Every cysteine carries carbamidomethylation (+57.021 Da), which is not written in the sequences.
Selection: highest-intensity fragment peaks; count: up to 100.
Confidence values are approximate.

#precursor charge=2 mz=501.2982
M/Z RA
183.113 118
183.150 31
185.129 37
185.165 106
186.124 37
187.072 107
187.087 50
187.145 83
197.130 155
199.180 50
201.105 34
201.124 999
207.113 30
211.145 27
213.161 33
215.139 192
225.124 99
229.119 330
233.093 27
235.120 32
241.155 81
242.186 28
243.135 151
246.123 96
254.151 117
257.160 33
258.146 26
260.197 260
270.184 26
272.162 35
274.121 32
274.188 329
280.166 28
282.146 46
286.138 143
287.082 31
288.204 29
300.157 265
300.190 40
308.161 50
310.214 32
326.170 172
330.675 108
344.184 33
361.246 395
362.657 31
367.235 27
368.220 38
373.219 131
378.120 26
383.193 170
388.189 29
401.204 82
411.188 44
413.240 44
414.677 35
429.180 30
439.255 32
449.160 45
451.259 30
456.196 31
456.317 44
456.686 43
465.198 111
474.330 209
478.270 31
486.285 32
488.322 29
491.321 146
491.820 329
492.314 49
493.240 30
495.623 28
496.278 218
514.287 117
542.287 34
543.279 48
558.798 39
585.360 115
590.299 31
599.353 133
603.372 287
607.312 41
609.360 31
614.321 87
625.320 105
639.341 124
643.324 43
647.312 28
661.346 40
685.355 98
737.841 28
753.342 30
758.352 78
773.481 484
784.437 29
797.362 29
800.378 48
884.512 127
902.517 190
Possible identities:
1. VEGIELTLK (confidence 98%)
Mods: none; Molecular formula: C45H80N10O15; Share of listed intensity explained: 43%; Bond coverage: 7 of 8; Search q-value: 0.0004; Precursor neutral mass: 1000.582 Da
Fragment ions:
a(2): 201.124
b(2): 229.119
y(2)-H2O: 242.186
a(3): 258.146
y(2): 260.197
internal-EGI-H2O: 282.146
b(3): 286.138
internal-EGI: 300.157
internal-ELT-H2O: 326.170
internal-ELT: 344.184
y(3): 361.246
internal-GIEL: 413.240
y(4)-H2O: 456.317
y(4): 474.330
y(5)-H2O: 585.360
y(5): 603.372
y(7): 773.481
y(8)-H2O: 884.512
y(8): 902.517

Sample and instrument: Proteomics of empty E. coli prey bdelloplasts left after predation by a Bdellovibrio bacteriovorus mutant lacking the MIDAS adhesin gene bd0875. The aim was to show that predator proteins secreted during failed invasion remain in the dead prey. A single enriched sample was analysed. Digestion protease: trypsin. MS/MS on Q Exactive, fragmentation by HCD.